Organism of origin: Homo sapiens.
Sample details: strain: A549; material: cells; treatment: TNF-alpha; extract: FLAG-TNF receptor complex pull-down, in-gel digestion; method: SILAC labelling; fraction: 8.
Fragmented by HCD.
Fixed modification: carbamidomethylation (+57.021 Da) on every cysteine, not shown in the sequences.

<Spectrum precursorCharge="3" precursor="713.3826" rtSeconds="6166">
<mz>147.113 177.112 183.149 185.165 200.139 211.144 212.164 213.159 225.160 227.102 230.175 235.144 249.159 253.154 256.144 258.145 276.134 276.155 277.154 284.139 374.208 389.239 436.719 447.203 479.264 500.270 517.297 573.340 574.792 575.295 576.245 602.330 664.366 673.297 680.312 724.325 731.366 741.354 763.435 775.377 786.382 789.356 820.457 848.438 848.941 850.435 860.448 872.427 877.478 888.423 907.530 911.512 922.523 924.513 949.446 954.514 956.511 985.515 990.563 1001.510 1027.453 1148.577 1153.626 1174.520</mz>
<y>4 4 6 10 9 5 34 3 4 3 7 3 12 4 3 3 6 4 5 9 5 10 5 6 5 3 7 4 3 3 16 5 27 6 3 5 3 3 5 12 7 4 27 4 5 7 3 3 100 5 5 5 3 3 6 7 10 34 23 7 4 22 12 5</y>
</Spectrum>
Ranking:
* AKPWYEPIYLGGVFQLEK (almost certain)
PTMs: none | Formula: C105H152N22O26 | Theoretical neutral mass: 2137.1248 Da | Intensity explained: 70% | Protein's organism: Homo sapiens
Annotation: 147.113 is y1, 276.155 is y2, 389.239 is y3, 517.297 is y4, 664.366 is y5, 763.435 is y6, 820.457 is y7, 877.478 is y8, 990.563 is y9, 1153.626 is y10, 200.139 is b2, 775.377 is b6, 872.427 is b7, 436.719 is b7^2, 985.515 is b8, 1148.577 is b9, 574.792 is b9^2, 258.145 is y2-H2O, 500.270 is y4-NH3, 860.448 is y8-NH3, 183.149 is internal PI-CO, 211.144 is internal PI, 227.102 is internal EP, 249.159 is internal IY-CO, 256.144 is internal PW-CO, 276.134 is internal FQ, 277.154 is internal IY, 284.139 is internal PW, 374.208 is internal PIY, 447.203 is internal PWY, 575.295 is internal KPWY, 576.245 is internal PWYE, 673.297 is internal PWYEP, 786.382 is internal PWYEPI